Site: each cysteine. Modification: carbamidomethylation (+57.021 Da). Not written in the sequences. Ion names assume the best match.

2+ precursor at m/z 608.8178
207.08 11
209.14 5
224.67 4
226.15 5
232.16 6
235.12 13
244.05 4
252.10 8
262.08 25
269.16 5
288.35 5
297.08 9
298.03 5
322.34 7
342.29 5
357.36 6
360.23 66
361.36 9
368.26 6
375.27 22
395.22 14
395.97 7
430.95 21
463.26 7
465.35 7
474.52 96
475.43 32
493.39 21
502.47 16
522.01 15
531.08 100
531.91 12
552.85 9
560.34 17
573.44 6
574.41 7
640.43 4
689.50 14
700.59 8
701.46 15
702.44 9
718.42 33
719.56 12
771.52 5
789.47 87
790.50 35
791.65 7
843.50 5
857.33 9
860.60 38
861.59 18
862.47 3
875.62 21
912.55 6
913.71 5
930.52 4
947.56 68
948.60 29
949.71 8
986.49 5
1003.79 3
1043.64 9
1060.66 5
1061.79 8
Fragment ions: y2+ +GR 232.16 | y3+ +K 360.23 | y6+ +QDD 718.42 | y7+ +A 789.47 | y7++ 395.22 | y8+ +A 860.60 | y8++ 430.95 | y9+ +S 947.56 | y9++ 474.52 | y10+ +I 1060.66 | y10++ 531.08 | b4+ 357.36 | b9+ 857.33 | b10++ +K 493.39 | y3-H2O+ 342.29 | y5-NH3+ 573.44 | y6-NH3+ 701.46 | y7-H2O+ 771.52 | y8-NH3+ 843.50 | y9-NH3+ 930.52 | y10-NH3+ 1043.64 | b11++ or y10-H2O++ 522.01 | y3+ 13C 361.36 | y6-NH3+ 13C 702.44 | y6+ 13C 719.56 | y7+ 13C 790.50 | y8+ 13C 861.59 | y9+ 13C 948.60
ID: GVISAAQDDKGR, probability 0.99
Modifications: none | Mass error: +0.2 ppm | Intensity explained: 69% | Bonds covered: 7 of 11 | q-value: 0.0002 | Protein's organism: Bacillus subtilis | Stretches of unproven order: G1-V2, Q7-D9, G11-R12

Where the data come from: Source organism: Bacillus subtilis subsp. subtilis str. 168. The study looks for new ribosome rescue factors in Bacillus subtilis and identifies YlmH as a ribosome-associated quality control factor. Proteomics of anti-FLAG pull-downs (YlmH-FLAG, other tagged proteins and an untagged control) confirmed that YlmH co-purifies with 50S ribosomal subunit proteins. Recorded for this sample: strain: 168; material: cells; medium: LB; extract: anti-FLAG affinity pull-down, in-gel tryptic digest. Digestion enzyme: trypsin. For these measurements the instrument was Q Exactive Plus. Expect fragment mass errors of up to 0.5 m/z.